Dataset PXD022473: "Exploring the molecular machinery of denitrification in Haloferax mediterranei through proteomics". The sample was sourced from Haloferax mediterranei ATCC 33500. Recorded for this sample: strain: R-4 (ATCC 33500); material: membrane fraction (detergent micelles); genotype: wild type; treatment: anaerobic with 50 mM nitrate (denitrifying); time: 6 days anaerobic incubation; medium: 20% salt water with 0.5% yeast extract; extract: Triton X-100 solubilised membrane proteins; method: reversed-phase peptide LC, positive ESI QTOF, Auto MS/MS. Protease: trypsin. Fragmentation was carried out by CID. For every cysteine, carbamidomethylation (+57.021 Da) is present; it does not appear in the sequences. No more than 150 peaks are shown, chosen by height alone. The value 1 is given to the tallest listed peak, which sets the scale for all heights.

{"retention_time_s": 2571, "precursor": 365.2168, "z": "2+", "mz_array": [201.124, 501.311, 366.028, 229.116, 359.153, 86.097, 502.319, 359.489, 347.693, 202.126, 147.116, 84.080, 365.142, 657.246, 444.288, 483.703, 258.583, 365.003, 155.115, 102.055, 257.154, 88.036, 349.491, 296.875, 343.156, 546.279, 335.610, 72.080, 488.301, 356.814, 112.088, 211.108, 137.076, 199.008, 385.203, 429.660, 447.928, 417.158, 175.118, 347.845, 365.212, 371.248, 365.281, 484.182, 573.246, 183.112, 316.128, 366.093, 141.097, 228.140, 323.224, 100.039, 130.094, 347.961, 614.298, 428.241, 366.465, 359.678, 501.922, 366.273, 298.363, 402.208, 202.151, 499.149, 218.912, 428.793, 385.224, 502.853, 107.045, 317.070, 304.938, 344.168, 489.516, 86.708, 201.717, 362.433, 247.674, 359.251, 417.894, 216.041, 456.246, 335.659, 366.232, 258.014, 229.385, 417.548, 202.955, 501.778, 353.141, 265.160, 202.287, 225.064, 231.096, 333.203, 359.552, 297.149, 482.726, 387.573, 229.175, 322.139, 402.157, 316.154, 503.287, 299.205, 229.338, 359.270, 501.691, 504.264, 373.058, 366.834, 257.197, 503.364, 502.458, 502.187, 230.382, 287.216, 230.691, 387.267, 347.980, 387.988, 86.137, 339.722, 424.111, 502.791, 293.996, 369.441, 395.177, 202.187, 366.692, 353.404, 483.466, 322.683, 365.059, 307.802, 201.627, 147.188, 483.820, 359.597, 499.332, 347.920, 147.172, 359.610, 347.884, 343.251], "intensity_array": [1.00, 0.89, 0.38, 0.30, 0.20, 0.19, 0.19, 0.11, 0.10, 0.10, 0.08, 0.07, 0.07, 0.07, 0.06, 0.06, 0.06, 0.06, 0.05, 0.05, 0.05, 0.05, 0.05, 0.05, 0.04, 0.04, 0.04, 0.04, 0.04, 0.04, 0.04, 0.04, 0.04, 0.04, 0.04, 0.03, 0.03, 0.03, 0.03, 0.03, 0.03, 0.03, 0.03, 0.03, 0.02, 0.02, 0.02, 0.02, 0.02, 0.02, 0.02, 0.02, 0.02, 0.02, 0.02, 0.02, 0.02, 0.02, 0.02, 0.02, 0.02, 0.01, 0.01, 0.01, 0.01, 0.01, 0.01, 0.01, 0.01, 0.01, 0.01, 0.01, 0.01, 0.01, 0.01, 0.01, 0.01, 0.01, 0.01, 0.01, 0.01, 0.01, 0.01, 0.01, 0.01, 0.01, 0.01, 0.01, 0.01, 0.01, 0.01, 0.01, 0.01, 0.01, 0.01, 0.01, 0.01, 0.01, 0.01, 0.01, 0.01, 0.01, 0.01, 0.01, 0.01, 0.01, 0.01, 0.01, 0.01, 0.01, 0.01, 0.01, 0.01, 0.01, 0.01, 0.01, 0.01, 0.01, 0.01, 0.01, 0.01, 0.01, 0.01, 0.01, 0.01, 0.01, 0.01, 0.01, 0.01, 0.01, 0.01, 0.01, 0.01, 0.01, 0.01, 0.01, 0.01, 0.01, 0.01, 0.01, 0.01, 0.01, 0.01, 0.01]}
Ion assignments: 175.118 (y1+ +R), 387.267 (y3+ +LV), 444.288 (y4+ +G), 501.311 (y5+ +G), 229.116 (b2+ +DL), 343.156 (b4+ +GG), 456.246 (b5+ +L), 257.154 (y2-NH3+), 211.108 (b2-H2O+), 201.124 (a2+), 365.212 (precursor++), 72.080 (immonium V), 86.097 (immonium L/I), 202.126 (a2+ iso1)
Ranked matches:
#1 DLGGLVR (high)
Mods: none
Precursor mass error: +1.3 ppm
Share of listed intensity explained: 47%
Backbone bonds with an ion: 5 of 6
Neutral mass: 728.419 Da